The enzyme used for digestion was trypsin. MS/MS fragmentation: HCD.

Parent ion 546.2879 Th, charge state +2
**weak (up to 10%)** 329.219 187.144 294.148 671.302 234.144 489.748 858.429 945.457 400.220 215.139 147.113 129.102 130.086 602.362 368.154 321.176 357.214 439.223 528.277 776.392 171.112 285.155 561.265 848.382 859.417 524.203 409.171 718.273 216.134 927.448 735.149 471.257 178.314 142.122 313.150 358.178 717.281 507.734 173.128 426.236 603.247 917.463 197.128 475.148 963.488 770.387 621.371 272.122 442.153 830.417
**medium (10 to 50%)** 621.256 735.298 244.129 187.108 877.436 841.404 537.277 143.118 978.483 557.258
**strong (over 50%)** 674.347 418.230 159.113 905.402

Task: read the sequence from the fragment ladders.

Converting the precursor at m/z 546.2879 (2+) to neutral mass gives 1090.561 Da.

y series, C-terminal residue first, counted from water plus a proton (19.018):
y1 147.113: +128.095 = K
y2 234.144: +87.031 = S
y3 321.176: +87.032 = S
y4 418.230: +97.054 = P
y(n) 776.392: +358.162 = a stretch of undetermined residues
y(n) 877.436: +101.044 = T
y(n) 978.483: +101.047 = T
Delta (MH+ - last y): 113.09 = L/I

b series, N-terminal residue first, counted from a proton (1.007):
b2 215.139: +214.132 = tentatively L/I + T, order unknown
b(n) 674.347: +459.208 = a stretch of undetermined residues
b(n) 858.429: +184.082 = tentatively P + S, order unknown
b(n) 945.457: +87.028 = S
Subtracting water and the last b ion from MH+: 128.10 = K

From these steps alone: LTT[gap 358.162]PSSK. L = Leu or Ile.

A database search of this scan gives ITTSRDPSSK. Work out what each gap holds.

Gap 358.162 -> SRD (358.160)
Peptide mass: 1090.562 Da (calculated).

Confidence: 99%
Explained peaks: 129.102 (y1-H2O) | 130.086 (y1-NH3) | 147.113 (y1) | 187.144 (a2) | 197.128 (b2-H2O) | 215.139 (b2) | 216.134 (y2-H2O) | 234.144 (y2) | 272.122 (int. PSS) | 321.176 (y3) | 400.220 (y4-H2O) | 418.230 (y4) | 439.223 (y8²⁺) | 489.748 (y9²⁺) | 537.277 (prec-H2O²⁺) | 674.347 (b6) | 776.392 (y7) | 841.404 (b8-NH3) | 858.429 (b8) | 877.436 (y8) | 917.463 (a9) | 927.448 (b9-H2O) | 945.457 (b9) | 978.483 (y9)